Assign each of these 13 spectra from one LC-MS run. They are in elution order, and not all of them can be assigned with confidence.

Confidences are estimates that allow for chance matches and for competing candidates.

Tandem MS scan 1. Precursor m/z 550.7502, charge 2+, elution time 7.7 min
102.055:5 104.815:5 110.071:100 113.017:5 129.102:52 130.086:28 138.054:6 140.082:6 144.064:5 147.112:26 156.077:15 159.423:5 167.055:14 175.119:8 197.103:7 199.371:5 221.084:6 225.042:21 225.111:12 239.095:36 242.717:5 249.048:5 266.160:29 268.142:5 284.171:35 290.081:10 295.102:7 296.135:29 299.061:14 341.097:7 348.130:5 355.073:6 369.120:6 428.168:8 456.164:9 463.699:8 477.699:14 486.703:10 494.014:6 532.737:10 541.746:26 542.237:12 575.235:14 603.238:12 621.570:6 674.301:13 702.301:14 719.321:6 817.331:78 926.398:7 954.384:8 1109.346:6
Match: TH[+57.0215]C[+57.0215]FVDHK, 65%; alternatively [+57.0215]-THC[+57.0215]FVDHK, 5%
Observed mass: 1099.486 Da
Matched peaks for the first candidate: 110.071 -> imm(H) | 129.102 -> y1-18 | 130.086 -> y1-17 | 147.112 -> y1 | 266.160 -> y2-18 | 268.142 -> a2 | 284.171 -> y2 | 296.135 -> b2 | 428.168 -> a3 | 456.164 -> b3 | 477.699 -> b7^2+ | 541.746 -> p-18^2+ | 542.237 -> p-17^2+ | 575.235 -> a4 | 603.238 -> b4 | 702.301 -> b5 | 817.331 -> b6 | 926.398 -> a7 | 954.384 -> b7

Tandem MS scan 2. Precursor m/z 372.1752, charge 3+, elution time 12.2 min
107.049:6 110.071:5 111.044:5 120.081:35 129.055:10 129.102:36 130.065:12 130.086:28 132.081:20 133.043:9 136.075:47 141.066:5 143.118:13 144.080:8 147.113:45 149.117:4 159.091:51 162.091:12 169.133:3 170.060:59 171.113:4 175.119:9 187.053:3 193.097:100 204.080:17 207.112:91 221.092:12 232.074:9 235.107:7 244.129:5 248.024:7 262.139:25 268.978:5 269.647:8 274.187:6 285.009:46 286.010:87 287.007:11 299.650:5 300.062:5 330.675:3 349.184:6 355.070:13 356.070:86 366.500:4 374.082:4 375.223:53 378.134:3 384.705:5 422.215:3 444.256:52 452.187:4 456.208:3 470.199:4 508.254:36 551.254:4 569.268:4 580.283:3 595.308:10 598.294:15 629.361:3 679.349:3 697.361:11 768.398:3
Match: WC[+57.0215]AVGH[+57.0215]AEK, 60%; alternatively WC[+57.0215]AVGHAE[+57.0215]K, 5%
Observed mass: 1113.504 Da
Matched peaks for the first candidate: 110.071 -> imm(H) | 129.102 -> y1-18 | 130.086 -> y1-17 | 133.043 -> imm(C(cam)) | 147.113 -> y1 | 159.091 -> imm(W) | 299.650 -> y5^2+ | 349.184 -> y6^2+ | 366.500 -> p-17^3+ | 384.705 -> y7^2+ | 456.208 -> y8-17^2+ | 580.283 -> y5-18 | 598.294 -> y5 | 679.349 -> y6-18 | 697.361 -> y6 | 768.398 -> y7

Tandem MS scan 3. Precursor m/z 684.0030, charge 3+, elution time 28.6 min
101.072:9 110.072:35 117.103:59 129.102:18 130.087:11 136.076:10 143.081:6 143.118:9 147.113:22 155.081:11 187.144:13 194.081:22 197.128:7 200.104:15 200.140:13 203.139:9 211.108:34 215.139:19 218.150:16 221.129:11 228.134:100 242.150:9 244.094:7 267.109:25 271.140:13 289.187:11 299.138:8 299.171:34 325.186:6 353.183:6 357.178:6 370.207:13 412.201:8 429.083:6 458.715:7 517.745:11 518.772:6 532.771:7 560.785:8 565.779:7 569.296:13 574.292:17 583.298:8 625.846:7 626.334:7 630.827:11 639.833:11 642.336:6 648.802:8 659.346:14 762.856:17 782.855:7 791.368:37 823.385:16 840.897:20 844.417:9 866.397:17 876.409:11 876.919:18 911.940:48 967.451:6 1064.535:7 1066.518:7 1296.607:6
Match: VQAAVGPMTESLGQGQGQAAK plus a sodium ion in place of a proton (+21.982 Da), site not determined, 90%
Protein: Apolipoprotein A-II (LOC106605687, A0A1S3RYP1); Observed mass: 2048.987 Da
Matched peaks: 101.072 -> imm(Q) | 129.102 -> y1-18 | 130.087 -> y1-17 | 143.081 -> internal AA | 147.113 -> y1 | 155.081 -> internal GP | 200.104 -> internal QA | 200.140 -> a2 | 211.108 -> b2-17 | 218.150 -> y2 | 228.134 -> b2 | 242.150 -> internal AAV | 271.140 -> internal QAA | 289.187 -> y3 | 299.171 -> b3 | 325.186 -> internal AVGP | 353.183 -> b4-17 | 370.207 -> b4 | 648.802 -> y13^2+ | 659.346 -> y7 | 762.856 -> y15^2+ | 782.855 -> y16-17^2+ | 791.368 -> y16^2+ | 840.897 -> y17^2+ | 844.417 -> y9 | 911.940 -> y19^2+ | 967.451 -> y20-17^2+ | 1296.607 -> y13

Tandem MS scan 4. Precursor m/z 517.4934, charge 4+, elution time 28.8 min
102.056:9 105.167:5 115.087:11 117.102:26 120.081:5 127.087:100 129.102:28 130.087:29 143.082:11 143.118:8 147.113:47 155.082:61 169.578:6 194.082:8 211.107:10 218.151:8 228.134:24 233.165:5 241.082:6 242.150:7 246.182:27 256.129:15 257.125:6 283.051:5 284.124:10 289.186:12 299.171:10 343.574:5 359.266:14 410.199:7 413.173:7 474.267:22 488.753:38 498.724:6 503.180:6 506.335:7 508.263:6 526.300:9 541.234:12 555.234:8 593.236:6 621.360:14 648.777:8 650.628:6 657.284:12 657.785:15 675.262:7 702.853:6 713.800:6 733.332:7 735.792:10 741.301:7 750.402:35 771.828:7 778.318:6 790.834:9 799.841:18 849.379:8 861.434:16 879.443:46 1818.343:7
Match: VQAAVGPMTESLGEGQGQAAK with a calcium ion in place of two protons (+37.947 Da); the site is not settled, 90%
Protein: Apolipoprotein A-II (apoa2, A0A1S3N7Q2); Observed mass: 2065.944 Da
Matched peaks: 102.056 -> imm(E) | 129.102 -> y1-18 | 130.087 -> y1-17 | 147.113 -> y1 | 211.107 -> b2-17 | 218.151 -> y2 | 228.134 -> b2 | 242.150 -> internal AAV | 257.125 -> internal GQA | 289.186 -> y3 | 299.171 -> b3 | 474.267 -> y5 | 498.724 -> y10^2+ | 526.300 -> b6 | 648.777 -> y13-17^2+ | 657.284 -> y13^2+ | 657.785 -> y13^2+ M+1 | 713.800 -> y14-18^2+ | 790.834 -> y16-18^2+ | 799.841 -> y16^2+ | 849.379 -> y17^2+

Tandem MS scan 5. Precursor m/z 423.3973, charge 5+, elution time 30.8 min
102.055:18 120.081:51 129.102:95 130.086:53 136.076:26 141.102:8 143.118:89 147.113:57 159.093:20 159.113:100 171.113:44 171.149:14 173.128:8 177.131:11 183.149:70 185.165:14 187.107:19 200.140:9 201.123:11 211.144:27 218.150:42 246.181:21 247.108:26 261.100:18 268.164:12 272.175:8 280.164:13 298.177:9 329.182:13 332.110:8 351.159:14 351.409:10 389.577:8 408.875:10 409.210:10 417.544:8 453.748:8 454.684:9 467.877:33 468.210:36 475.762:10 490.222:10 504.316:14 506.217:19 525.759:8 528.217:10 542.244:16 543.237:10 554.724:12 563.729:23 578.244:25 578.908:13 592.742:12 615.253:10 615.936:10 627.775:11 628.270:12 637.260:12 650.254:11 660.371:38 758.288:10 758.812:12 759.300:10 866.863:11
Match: VAPLSEDFKGQMGPAAEEAK, carrying a calcium ion in place of two protons (+37.947 Da) at an undetermined site, 40%
Observed mass: 2111.950 Da
Matched peaks: 102.055 -> imm(E) | 120.081 -> imm(F) | 129.102 -> y1-18 | 130.086 -> y1-17 | 143.118 -> a2 | 147.113 -> y1 | 171.113 -> b2 | 200.140 -> y2-18 | 201.123 -> y2-17 | 218.150 -> y2 | 268.164 -> b3 | 280.164 -> internal PLS-18 | 298.177 -> internal PLS | 329.182 -> y3-18 | 332.110 -> internal SED | 467.877 -> y13^3+ | 468.210 -> y13^3+ M+1 | 506.217 -> y14^3+ | 542.244 -> internal PLSED | 554.724 -> y11-18^2+ | 563.729 -> y11^2+ | 578.244 -> y16^3+ | 615.936 -> y17^3+ | 627.775 -> y12^2+ | 866.863 -> y16^2+

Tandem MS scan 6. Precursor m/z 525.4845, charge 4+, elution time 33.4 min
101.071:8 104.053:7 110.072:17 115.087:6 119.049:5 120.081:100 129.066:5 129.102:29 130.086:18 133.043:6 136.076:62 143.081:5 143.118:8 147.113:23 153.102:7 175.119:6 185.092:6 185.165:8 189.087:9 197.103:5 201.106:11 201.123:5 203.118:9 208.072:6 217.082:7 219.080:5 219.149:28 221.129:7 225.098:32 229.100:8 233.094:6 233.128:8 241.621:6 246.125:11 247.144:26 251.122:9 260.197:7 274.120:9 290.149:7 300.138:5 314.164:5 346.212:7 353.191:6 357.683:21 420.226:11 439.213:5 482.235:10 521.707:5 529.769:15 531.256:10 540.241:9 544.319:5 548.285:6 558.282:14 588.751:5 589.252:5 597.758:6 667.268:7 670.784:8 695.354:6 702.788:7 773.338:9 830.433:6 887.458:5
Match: SHKEPYYDYAGAFQC[+57.0215]LK with a sodium ion in place of a proton (+21.982 Da) (unlocalised), 90%
Observed mass: 2097.909 Da
Matched peaks: 101.071 -> imm(Q) | 110.072 -> imm(H) | 120.081 -> imm(F) | 129.066 -> internal AG | 129.102 -> y1-18 | 130.086 -> y1-17 | 133.043 -> imm(C(cam)) | 136.076 -> imm(Y) | 147.113 -> y1 | 197.103 -> a2 | 225.098 -> b2 | 241.621 -> b4^2+ | 246.125 -> internal C[+57.0215]L-28 | 260.197 -> y2 | 274.120 -> internal C[+57.0215]L | 290.149 -> b5^2+ | 353.191 -> b3 | 420.226 -> y3 | 439.213 -> y8-17^2+ | 482.235 -> b4 | 521.707 -> b8^2+ | 531.256 -> y4-17 | 548.285 -> y4 | 588.751 -> y10-18^2+ | 589.252 -> y10-17^2+ | 597.758 -> y10^2+ | 667.268 -> b11^2+ | 670.784 -> y11-17^2+ | 695.354 -> y5 | 702.788 -> b12^2+

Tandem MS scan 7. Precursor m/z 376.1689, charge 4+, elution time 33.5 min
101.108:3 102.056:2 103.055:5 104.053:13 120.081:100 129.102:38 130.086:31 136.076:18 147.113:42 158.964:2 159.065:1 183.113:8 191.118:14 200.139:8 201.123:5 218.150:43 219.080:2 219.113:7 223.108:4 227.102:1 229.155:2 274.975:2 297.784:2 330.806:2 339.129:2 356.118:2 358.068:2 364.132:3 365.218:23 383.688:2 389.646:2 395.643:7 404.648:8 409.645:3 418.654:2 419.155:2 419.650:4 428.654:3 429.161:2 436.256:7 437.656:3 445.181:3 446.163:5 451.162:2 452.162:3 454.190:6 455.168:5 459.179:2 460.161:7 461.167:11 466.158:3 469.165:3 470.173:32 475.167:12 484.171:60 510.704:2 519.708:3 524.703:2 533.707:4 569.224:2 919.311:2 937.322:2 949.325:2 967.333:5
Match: MSYYSSPEVAFAK with a sodium ion in place of a proton (+21.982 Da); the site is not settled, 90%
Protein: Protein LEG1 homolog (LOC106607754, A0A1S3S853); Observed mass: 1500.646 Da
Matched peaks: 101.108 -> imm(K) | 104.053 -> imm(M) | 120.081 -> imm(F) | 129.102 -> y1-18 | 130.086 -> y1-17 | 136.076 -> imm(Y) | 147.113 -> y1 | 183.113 -> y3^2+ | 191.118 -> internal AF-28 | 200.139 -> y2-18 | 201.123 -> y2-17 | 218.150 -> y2 | 219.080 -> b2 | 219.113 -> internal AF | 364.132 -> b3-18 | 365.218 -> y3 | 383.688 -> y7-17^2+ | 436.256 -> y4

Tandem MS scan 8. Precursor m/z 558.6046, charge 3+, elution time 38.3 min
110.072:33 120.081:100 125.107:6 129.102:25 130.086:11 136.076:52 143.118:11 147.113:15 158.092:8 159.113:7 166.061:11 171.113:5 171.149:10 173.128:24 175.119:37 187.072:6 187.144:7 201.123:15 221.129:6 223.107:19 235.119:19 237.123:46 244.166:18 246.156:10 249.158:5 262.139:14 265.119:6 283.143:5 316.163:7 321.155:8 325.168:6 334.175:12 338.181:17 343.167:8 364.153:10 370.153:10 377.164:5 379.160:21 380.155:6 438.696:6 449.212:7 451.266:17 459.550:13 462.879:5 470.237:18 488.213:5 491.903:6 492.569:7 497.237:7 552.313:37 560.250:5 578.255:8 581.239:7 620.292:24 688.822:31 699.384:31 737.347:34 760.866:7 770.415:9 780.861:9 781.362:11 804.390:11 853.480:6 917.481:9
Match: LSPHNADFAFTLYR + a sodium ion in place of a proton (+21.982 Da) (site open), 90%
Protein: Alpha-1-antitrypsin homolog (LOC106608112, A0A1S3SAE4); Observed mass: 1672.792 Da
Matched peaks: 110.072 -> imm(H) | 120.081 -> imm(F) | 136.076 -> imm(Y) | 158.092 -> y1-17 | 173.128 -> a2 | 175.119 -> y1 | 201.123 -> b2 | 235.119 -> internal PH | 321.155 -> y2-17 | 338.181 -> y2 | 379.160 -> b7^2+ | 451.266 -> y3 | 459.550 -> y11^3+ | 488.213 -> b9^2+ | 491.903 -> y12^3+ | 552.313 -> y4 | 620.292 -> y10^2+ | 688.822 -> y11^2+ | 699.384 -> y5 | 737.347 -> y12^2+ | 770.415 -> y6 | 780.861 -> y13^2+ | 781.362 -> y13^2+ M+1 | 917.481 -> y7

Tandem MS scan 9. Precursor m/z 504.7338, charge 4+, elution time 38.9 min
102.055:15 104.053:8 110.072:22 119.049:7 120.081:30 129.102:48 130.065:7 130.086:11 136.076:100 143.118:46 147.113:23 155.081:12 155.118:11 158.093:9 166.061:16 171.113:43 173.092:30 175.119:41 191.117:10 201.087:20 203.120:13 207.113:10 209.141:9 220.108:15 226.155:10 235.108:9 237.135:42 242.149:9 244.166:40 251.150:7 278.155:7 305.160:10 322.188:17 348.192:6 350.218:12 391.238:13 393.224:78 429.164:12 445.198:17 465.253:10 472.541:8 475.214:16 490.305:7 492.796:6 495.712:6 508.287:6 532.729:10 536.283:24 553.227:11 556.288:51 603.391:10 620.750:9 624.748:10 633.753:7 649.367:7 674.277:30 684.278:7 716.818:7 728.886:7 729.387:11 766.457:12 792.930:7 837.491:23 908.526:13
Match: VHLDAITSDDAGNIYAFR and a calcium ion in place of two protons (+37.947 Da), position not fixed by the fragments, 90%
Protein: Hemopexin (hpxa, A0A1S3PQV6); Observed mass: 2014.906 Da
Matched peaks: 110.072 -> imm(H) | 120.081 -> imm(F) | 136.076 -> imm(Y) | 158.093 -> y1-17 | 175.119 -> y1 | 207.113 -> internal YA-28 | 209.141 -> a2 | 235.108 -> internal YA | 237.135 -> b2 | 251.150 -> internal HL | 305.160 -> y2-17 | 322.188 -> y2 | 348.192 -> internal IYA | 350.218 -> b3 | 393.224 -> y3 | 495.712 -> b9^2+ | 508.287 -> a5 | 536.283 -> b5 | 553.227 -> b10^2+ | 556.288 -> y4 | 624.748 -> y11-18^2+ | 633.753 -> y11^2+ | 649.367 -> b6 | 674.277 -> b13^2+ | 684.278 -> y12^2+

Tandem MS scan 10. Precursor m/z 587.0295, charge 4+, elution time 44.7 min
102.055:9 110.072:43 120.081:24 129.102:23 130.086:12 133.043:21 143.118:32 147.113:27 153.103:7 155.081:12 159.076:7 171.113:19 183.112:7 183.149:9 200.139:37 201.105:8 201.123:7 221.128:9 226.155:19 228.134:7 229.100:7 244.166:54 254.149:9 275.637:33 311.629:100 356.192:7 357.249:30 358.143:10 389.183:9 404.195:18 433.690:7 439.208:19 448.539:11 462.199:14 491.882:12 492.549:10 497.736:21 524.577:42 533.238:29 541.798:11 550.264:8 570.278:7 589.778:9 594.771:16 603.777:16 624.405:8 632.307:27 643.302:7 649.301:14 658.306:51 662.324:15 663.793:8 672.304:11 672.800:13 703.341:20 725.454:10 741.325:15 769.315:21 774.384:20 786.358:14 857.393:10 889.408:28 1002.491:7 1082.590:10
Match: NIQLDFPGVPSHLDAAVEC[+57.0215]PK plus a calcium ion in place of two protons (+37.947 Da), site not determined, 90%
Protein: Hemopexin (hpxb, A0A1S3MVQ2); Observed mass: 2344.089 Da
Matched peaks: 102.055 -> imm(E) | 110.072 -> imm(H) | 120.081 -> imm(F) | 129.102 -> y1-18 | 130.086 -> y1-17 | 133.043 -> imm(C(cam)) | 147.113 -> y1 | 200.139 -> a2 | 226.155 -> y2-18 | 228.134 -> b2 | 244.166 -> y2 | 254.149 -> internal PGV | 356.192 -> b3 | 404.195 -> y3 | 533.238 -> y4 | 550.264 -> internal PSHLD | 570.278 -> y10^2+ | 632.307 -> y5 | 662.324 -> y12^2+ | 663.793 -> b12-17^2+ | 672.304 -> b12^2+ | 703.341 -> y6 | 741.325 -> a6 | 769.315 -> b6 | 774.384 -> y7 | 786.358 -> b14^2+ | 857.393 -> b16^2+ | 889.408 -> y8 | 1002.491 -> y9

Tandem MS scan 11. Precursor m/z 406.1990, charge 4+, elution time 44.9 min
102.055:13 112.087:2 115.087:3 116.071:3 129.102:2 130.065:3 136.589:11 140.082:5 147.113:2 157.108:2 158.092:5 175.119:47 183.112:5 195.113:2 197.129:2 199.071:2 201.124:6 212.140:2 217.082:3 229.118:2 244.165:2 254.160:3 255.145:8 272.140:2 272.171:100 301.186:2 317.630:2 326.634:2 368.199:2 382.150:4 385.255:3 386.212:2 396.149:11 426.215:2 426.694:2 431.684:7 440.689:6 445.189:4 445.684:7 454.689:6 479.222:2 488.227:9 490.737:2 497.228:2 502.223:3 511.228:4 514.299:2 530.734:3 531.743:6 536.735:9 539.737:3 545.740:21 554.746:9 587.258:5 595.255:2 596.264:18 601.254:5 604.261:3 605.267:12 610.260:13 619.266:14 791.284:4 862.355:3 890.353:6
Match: EVENAVEVISEIPR and a calcium ion in place of two protons (+37.947 Da), position not fixed by the fragments, 40%
Observed mass: 1620.767 Da
Matched peaks: 102.055 -> a1 | 112.087 -> imm(R-17) | 136.589 -> y2^2+ | 157.108 -> y1-18 | 158.092 -> y1-17 | 175.119 -> y1 | 199.071 -> internal SE-18 | 201.124 -> a2 | 217.082 -> internal SE | 229.118 -> b2 | 254.160 -> y2-18 | 255.145 -> y2-17 | 272.171 -> y2 | 385.255 -> y3 | 490.737 -> y8^2+ | 514.299 -> y4 | 791.284 -> b7-18 | 890.353 -> b8-18

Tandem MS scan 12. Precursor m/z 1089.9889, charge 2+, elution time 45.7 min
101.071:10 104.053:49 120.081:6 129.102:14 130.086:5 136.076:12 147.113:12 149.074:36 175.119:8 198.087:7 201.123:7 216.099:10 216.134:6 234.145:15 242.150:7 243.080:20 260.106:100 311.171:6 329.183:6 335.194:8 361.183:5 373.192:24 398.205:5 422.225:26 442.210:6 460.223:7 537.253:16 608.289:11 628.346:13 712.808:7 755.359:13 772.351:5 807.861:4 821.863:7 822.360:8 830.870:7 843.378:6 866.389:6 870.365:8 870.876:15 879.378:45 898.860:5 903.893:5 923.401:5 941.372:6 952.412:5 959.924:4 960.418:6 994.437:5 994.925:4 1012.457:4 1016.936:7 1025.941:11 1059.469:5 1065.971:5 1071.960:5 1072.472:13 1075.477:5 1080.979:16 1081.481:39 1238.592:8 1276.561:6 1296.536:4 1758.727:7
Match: MQLSQSLDNLQQFADSTSK with a calcium ion in place of two protons (+37.947 Da); the site is not settled, 90%
Observed mass: 2177.963 Da
Matched peaks: 101.071 -> imm(Q) | 104.053 -> imm(M) | 120.081 -> imm(F) | 129.102 -> y1-18 | 130.086 -> y1-17 | 147.113 -> y1 | 198.087 -> internal SQ-18 | 201.123 -> internal LS | 216.099 -> internal SQ | 216.134 -> y2-18 | 234.145 -> y2 | 242.150 -> internal QL | 243.080 -> b2-17 | 260.106 -> b2 | 311.171 -> internal QLS-18 | 329.183 -> internal QLS | 335.194 -> y3 | 373.192 -> b3 | 422.225 -> y4 | 442.210 -> b4-18 | 460.223 -> b4 | 537.253 -> y5 | 608.289 -> y6 | 755.359 -> y7 | 866.389 -> y8-17 | 903.893 -> y16^2+ | 941.372 -> b8 | 1080.979 -> p-18^2+ | 1081.481 -> p-17^2+ | 1238.592 -> y11

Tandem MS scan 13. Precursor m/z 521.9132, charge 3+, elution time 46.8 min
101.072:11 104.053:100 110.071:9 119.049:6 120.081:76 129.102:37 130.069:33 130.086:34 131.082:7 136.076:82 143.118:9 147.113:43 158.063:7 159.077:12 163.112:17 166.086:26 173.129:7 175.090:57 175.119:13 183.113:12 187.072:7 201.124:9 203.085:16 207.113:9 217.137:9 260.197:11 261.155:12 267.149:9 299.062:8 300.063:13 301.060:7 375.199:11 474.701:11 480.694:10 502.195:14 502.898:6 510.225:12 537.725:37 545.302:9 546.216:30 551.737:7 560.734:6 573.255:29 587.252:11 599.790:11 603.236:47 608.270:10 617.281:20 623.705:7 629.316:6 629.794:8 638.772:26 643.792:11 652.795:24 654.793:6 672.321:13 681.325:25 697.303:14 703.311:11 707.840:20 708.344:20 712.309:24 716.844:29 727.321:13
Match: MAYSAGLMIDNVLK + a calcium ion in place of two protons (+37.947 Da) (site open), 40%
Observed mass: 1562.718 Da
Matched peaks: 104.053 -> imm(M) | 129.102 -> y1-18 | 130.086 -> y1-17 | 136.076 -> imm(Y) | 147.113 -> y1 | 175.090 -> a2 | 203.085 -> b2 | 260.197 -> y2 | 599.790 -> y11^2+ | 608.270 -> y5-18 | 672.321 -> y12-18^2+ | 681.325 -> y12^2+ | 707.840 -> y13-18^2+ | 708.344 -> y13-18^2+ M+1 | 716.844 -> y13^2+

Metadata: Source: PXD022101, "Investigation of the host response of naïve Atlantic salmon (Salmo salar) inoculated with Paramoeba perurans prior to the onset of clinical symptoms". The sample comes from Salmo salar. Sample conditions: material: blood serum. Digestion: trypsin. Acquisition details: instrument Q Exactive, fragmentation HCD.